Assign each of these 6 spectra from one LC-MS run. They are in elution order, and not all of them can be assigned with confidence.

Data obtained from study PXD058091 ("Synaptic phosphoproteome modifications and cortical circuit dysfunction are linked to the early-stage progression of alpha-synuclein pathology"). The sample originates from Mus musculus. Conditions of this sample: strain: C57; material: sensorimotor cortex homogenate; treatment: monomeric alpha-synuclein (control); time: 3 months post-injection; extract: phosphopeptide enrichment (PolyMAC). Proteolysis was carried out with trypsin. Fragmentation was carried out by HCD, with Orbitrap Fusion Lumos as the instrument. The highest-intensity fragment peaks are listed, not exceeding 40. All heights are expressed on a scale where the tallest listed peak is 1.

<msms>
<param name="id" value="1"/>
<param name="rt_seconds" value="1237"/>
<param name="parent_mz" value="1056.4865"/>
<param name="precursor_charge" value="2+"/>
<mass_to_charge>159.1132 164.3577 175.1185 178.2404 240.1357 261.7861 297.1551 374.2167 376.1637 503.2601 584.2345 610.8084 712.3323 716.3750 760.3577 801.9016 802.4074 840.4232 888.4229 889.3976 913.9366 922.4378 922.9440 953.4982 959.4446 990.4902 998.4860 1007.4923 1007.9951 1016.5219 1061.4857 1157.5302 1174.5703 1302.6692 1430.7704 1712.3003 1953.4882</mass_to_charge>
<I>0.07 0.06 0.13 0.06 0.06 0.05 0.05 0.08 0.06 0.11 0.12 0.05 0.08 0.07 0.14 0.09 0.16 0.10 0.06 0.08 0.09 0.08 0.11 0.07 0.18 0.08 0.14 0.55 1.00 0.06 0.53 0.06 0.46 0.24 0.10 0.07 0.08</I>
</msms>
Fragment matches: 175.1185 is y1, 374.2167 is y3, 503.2601 is y4, 760.3577 is y6, 889.3976 is y7, 1061.4857 is y9, 1174.5703 is y10, 1302.6692 is y11, 1430.7704 is y12, 801.9016 is y14(2+), 1157.5302 is y10-17, 922.4378 is y17-98(2+), 240.1357 is b3-98, 297.1551 is b4-98, 584.2345 is b7-98, 712.3323 is b8-98, 840.4232 is b9-98, 953.4982 is b10-98, 1007.4923 is precursor-98(2+), 802.4074 is y14(2+) 13C, 922.9440 is y17-98(2+) 13C, 1007.9951 is precursor-98(2+) 13C
Candidate: GIS(+79.97)GN(+0.98)GDKKITAEQEEAQR (90%)
PTMs: phosphorylation on S3 and deamidation on N5

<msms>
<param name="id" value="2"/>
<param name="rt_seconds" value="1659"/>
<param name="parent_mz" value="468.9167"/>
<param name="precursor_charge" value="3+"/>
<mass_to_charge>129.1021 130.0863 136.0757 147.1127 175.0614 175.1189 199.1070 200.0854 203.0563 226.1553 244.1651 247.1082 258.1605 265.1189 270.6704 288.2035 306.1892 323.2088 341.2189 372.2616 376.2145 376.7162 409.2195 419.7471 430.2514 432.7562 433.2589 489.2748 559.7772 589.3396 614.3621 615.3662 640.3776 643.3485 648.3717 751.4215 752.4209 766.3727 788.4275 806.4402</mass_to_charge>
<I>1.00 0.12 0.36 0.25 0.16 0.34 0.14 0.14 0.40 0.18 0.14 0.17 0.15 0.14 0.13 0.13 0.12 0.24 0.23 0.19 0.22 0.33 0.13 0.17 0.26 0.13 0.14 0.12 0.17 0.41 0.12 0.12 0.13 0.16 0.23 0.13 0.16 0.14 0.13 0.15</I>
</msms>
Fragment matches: 175.1189 is y1
Candidate: KVMTASGSSSPVPR picked at isotope +1 (40%)

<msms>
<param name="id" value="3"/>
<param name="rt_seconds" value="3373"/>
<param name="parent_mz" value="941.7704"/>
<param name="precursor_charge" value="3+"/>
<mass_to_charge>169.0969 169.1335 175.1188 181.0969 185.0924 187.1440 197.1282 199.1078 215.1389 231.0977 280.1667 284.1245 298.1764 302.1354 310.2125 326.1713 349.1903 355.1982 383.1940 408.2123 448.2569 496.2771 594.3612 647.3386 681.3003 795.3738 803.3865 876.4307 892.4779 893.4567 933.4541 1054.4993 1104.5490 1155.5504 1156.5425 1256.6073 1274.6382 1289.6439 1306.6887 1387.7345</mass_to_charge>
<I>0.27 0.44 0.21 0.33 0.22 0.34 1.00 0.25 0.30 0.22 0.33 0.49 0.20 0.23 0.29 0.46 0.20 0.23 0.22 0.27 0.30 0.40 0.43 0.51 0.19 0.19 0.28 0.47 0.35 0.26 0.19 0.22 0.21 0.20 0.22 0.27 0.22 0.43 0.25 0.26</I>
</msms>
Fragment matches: 408.2123 is y4, 647.3386 is y7, 215.1389 is b2, 803.3865 is y9-98, 1256.6073 is y14-98, 1155.5504 is y24-98(2+), 197.1282 is b2-18, 326.1713 is b3-18, 187.1440 is a2, 284.1245 is internal TEA-18, 302.1354 is internal TEA
Candidate: LTEAPSC(+57.02)SVSISHVGPIADSS(+79.97)PAASSSK picked at isotope +1 (40%) / LTEAPSC(+57.02)SVSISHVGPIADS(+79.97)SPAASSSK picked at isotope +1 (20%)

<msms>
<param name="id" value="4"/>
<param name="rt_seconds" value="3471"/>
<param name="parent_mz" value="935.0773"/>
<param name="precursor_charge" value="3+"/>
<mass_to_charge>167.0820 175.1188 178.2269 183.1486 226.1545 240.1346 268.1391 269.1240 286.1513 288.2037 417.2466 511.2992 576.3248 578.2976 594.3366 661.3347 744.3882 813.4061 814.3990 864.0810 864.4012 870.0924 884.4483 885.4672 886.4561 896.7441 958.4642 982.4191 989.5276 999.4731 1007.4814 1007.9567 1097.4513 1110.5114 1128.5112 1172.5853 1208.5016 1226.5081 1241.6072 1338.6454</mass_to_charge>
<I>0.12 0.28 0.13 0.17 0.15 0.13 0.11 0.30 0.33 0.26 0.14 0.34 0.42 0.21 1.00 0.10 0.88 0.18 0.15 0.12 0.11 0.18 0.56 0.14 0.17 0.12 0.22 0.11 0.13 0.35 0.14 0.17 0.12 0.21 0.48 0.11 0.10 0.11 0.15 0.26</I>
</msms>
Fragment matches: 175.1188 is y1, 288.2037 is y2, 417.2466 is y3, 744.3882 is y6, 982.4191 is y8, 1097.4513 is y9, 286.1513 is b2, 511.2992 is b4, 813.4061 is y7-98, 884.4483 is y8-98, 999.4731 is y9-98, 1128.5112 is y10-98, 1241.6072 is y11-98, 1338.6454 is y12-98, 268.1391 is b2-18, 269.1240 is b2-17, 594.3366 is b5-98, 989.5276 is b9-98, 226.1545 is internal PK
Candidate: ERPKT(+79.97)PPSNLS(+79.97)PIEDAS(+79.97)PTEELR (75%) / ERPKTPPS(+79.97)NLS(+79.97)PIEDAS(+79.97)PTEELR (20%)

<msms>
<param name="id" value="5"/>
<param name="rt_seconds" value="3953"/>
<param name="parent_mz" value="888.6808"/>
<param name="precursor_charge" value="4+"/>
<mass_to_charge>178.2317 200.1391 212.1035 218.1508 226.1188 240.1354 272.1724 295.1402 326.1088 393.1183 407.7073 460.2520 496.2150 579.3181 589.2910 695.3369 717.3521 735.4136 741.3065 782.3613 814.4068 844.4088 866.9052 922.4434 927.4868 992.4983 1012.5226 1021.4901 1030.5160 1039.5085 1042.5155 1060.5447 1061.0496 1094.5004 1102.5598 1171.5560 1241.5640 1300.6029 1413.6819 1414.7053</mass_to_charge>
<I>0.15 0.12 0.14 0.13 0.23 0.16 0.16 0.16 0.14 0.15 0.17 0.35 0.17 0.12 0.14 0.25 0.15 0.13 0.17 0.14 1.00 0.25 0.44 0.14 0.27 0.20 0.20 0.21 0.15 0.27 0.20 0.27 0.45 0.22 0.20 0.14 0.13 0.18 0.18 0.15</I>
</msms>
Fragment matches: 460.2520 is y4, 589.2910 is y5, 717.3521 is y6, 814.4068 is y7, 407.7073 is y7(2+), 927.4868 is y8, 1042.5155 is y9, 1171.5560 is y10, 1300.6029 is y11, 1413.6819 is y12, 1060.5447 is y19(2+), 782.3613 is b7, 1039.5085 is b10, 240.1354 is b2-18, 1021.4901 is b10-18, 212.1035 is internal PN, 226.1188 is internal PQ, 393.1183 is internal PNT(+79.97), 1061.0496 is y19(2+) 13C
Candidate: EKSPPDQSAVPNT(+79.97)PPSTPVKLEEDLPQEPTSR picked at isotope +1 (75%)

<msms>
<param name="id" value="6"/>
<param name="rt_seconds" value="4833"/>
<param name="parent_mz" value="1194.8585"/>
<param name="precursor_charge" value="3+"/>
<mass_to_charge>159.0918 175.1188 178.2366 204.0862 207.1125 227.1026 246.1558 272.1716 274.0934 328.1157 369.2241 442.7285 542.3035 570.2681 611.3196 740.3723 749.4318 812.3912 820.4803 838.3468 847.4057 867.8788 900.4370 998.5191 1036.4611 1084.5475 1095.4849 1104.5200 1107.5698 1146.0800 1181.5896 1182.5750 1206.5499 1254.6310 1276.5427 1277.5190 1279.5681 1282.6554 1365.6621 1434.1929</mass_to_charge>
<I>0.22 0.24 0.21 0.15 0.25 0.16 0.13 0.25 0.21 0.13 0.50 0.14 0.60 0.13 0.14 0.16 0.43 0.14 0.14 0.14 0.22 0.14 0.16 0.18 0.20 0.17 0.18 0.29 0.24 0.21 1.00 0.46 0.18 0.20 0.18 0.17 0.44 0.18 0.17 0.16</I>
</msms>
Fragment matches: 175.1188 is y1, 246.1558 is y2, 542.3035 is y5, 838.3468 is y7, 1095.4849 is y10, 1279.5681 is y12, 611.3196 is y6-98, 740.3723 is y7-98, 1084.5475 is y11-98, 1181.5896 is y12-98, 867.8788 is y16-17(2+), 1104.5200 is y21-98(2+), 207.1125 is a2, 159.0918 is imm. W
Candidate: SFADENNVFHDPVDGWQNETPSGSLES(+79.97)PAQAR picked at isotope +1 (75%) / SFADEN(+0.98)NVFHDPVDGWQNETPSGSLES(+79.97)PAQAR (10%) / SFADENN(+0.98)VFHDPVDGWQNETPSGSLES(+79.97)PAQAR (5%)